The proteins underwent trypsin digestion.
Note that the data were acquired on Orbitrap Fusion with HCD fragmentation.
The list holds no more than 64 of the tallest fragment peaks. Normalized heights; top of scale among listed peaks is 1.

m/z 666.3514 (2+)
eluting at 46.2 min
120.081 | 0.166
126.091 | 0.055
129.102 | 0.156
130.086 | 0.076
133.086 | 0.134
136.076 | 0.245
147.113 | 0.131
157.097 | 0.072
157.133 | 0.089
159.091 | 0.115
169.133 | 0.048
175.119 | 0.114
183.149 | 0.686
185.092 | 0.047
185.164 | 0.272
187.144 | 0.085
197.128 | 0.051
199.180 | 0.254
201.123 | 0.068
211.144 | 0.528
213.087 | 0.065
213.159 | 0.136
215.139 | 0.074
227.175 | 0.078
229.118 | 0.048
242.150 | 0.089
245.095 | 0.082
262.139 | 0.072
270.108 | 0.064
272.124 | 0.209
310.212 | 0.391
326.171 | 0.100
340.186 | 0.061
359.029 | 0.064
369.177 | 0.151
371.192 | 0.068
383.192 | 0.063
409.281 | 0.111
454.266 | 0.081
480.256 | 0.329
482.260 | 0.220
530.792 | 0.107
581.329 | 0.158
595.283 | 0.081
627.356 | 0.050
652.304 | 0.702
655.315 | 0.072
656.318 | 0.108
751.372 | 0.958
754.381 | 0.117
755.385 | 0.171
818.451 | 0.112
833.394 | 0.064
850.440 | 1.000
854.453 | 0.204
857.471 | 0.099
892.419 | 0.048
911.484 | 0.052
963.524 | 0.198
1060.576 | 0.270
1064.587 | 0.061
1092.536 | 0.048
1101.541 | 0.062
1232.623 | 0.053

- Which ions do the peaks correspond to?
  y1 at 175.119, y4 at 480.256, y5 at 595.283, y6 at 652.304, y7 at 751.372, y8 at 850.440, y9 at 963.524, y10 at 1060.576, y10²⁺ at 530.792, y12 at 1232.623, b2 at 157.097, b3 at 272.124, b4 at 369.177, b5 at 482.260, b6 at 581.329, a2 at 129.102, a5 at 454.266, PI-CO internal at 183.149, DP-CO internal at 185.092, IV-CO internal at 185.164, PI internal at 211.144, DP internal at 213.087, IV internal at 213.159, GDP internal at 270.108, PIV internal at 310.212, DPI internal at 326.171, VVGD internal at 371.192, GDPI internal at 383.192, PIVV internal at 409.281, immonium F at 120.081

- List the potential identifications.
  VGDPIVVGDTFGR
Confidence: confident

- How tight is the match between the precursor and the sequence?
  We calculate m/z 666.3513, so the error is +0.1 ppm.

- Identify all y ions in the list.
  y1, y4, y5, y6, y7, y8, y9, y10 and y12.